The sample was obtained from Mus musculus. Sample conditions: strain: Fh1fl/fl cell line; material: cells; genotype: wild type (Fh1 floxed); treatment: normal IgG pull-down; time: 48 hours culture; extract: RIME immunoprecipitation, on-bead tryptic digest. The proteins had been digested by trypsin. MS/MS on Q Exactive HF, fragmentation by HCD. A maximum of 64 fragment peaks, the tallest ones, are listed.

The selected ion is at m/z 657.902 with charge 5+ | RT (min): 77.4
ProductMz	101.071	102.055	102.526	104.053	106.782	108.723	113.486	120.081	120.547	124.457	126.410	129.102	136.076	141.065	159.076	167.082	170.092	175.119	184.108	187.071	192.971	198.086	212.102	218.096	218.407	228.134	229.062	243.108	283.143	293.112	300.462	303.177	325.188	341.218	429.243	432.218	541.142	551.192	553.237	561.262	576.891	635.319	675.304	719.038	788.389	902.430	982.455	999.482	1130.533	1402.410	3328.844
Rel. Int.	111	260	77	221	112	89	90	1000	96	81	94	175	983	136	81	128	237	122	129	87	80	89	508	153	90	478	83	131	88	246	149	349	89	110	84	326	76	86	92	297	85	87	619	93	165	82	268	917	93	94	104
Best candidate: ADNN[+0.9840]FNKEQQNAFYEILNMPNLNEEQR as its M+1 isotope, 10%; else ADN[+0.9840]NFNKEQQNAFYEILNMPNLNEEQR as its M+1 isotope, 10%; else ADNN[+0.9840]FNKEQQN[+0.9840]AFYEILNMPNLNEEQR, 5%; else ADN[+0.9840]NFNKEQQN[+0.9840]AFYEILNMPNLNEEQR, 5%
Ions assigned for the first candidate: y1 +R at 175.119, y2 +Q at 303.177, y3 +E at 432.218, y4 +E at 561.262, y5 +N at 675.304, y6 +L at 788.389, y7 +N at 902.430, y8 +P at 999.482, y9 +M at 1130.533, b2 +AD at 187.071, y8-NH3 at 982.455, a2 at 159.076, internal-PN-CO at 184.108, internal-PN at 212.102, internal-LN at 228.134, internal-QN at 243.108, internal-YE at 293.112, internal-PNL at 325.188, internal-ILN at 341.218, imm. Q at 101.071, imm. E at 102.055, imm. M at 104.053, imm. F at 120.081, imm. Y at 136.076